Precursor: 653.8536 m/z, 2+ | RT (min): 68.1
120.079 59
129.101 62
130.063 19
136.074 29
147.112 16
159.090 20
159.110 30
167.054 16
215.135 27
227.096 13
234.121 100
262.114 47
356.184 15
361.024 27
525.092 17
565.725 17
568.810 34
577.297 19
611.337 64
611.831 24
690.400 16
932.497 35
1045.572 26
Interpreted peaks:
120.079 → Imm-F
129.101 → y1-H2O
147.112 → y1
215.135 → internal-IT
234.121 → a2
262.114 → b2
690.400 → y6
932.497 → y8
1045.572 → y9
Sequence: NFINQITETVK
Posterior probability: 0.90
Mods: none
Formula: C58H95N15O19
Error: -0.2 ppm
Cleavages seen: 4 of 10
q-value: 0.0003
Neutral mass: 1305.693 Da

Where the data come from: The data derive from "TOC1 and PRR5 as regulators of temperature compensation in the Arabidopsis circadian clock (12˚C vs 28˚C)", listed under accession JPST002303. The sample originates from Arabidopsis thaliana. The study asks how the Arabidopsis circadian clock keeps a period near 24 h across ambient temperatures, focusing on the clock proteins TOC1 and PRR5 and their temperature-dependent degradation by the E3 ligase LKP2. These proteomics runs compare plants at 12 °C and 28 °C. The proteins were cleaved with trypsin. The spectra come from Orbitrap Exploris 480, and fragmentation was by HCD.